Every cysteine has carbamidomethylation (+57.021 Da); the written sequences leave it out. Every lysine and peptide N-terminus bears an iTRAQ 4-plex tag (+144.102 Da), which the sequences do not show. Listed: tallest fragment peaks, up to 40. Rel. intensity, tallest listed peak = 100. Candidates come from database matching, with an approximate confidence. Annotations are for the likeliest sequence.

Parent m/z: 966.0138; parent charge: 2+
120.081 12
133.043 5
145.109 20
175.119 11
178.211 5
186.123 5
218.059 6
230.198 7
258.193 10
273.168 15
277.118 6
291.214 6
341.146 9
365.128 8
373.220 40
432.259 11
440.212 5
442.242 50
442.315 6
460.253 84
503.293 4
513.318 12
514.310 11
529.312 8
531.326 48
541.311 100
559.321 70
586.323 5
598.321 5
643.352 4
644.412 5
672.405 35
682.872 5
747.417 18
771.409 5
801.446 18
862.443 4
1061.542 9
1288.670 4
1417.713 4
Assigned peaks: y1 +R = 175.119; y4 +SLQ = 503.293; y6 +LM = 747.417; y7 +D = 862.443; y9 +AQ = 1061.542; y11 +QV = 1288.670; y12 +E = 1417.713; b1 +Q = 273.168; b3 +LQ = 514.310; b4 +E = 643.352; b5 +Q = 771.409; cleaved tag = 145.109
First choice: QLQEQVAQDLMSLQR (fairly high, 90%)
PTMs: only the fixed ones | Formula: C78[13C]3H139N24[15N]O27S | Precursor mass error: +3.4 ppm | Bond coverage: 9 of 14 | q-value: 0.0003 | From protein: Nesprin-2 (Syne2, Q6ZWQ0) | Residues: 6740-6754 | Protein's organism: Mus musculus | Neutral mass: 1930.013 Da

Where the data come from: The sample material stems from Mus musculus. The enzyme used for digestion was trypsin. The instrument was Q Exactive.